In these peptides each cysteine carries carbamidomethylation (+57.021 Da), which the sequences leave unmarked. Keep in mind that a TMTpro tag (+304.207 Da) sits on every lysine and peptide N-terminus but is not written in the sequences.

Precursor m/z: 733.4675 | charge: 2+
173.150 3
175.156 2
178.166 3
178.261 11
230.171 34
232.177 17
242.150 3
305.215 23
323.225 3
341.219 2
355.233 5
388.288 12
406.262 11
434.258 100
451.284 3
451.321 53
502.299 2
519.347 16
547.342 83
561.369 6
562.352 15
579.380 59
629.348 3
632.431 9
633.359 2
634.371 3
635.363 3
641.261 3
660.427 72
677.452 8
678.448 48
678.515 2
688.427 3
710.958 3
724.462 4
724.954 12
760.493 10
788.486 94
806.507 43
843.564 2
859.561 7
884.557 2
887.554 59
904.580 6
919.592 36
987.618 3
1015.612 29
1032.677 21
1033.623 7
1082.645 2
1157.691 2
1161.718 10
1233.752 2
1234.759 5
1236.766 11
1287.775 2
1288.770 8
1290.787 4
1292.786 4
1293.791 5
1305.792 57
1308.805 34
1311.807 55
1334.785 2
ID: EIIQVQK
Probability correct: 99%
Modified residues: only the fixed ones
Calculated mass: 1464.9161 Da
Share of listed intensity explained: 71%
Peak identities:
434.258 b1+
788.486 b4+
547.342 b2+
660.427 b3+
887.554 b5+
579.380 y2+
451.321 y1+
678.448 y3+
806.507 y4+
919.592 y5+
1015.612 b6+
305.215 tag ion
1032.677 y6+
519.347 a2+
562.352 y2-NH3+
724.954 p-NH3++
406.262 a1+
760.493 a4+
632.431 a3+
859.561 a5+
561.369 y2-H2O+
355.233 int IIQ
724.462 p-H2O++
987.618 a6+
242.150 int IQ
341.219 int IQV

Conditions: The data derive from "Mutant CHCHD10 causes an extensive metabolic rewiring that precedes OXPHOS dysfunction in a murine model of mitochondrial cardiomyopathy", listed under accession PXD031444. The sample analysed here came from Mus musculus. enzyme=trypsin. MS instrument: Orbitrap Fusion Lumos | fragmentation: HCD.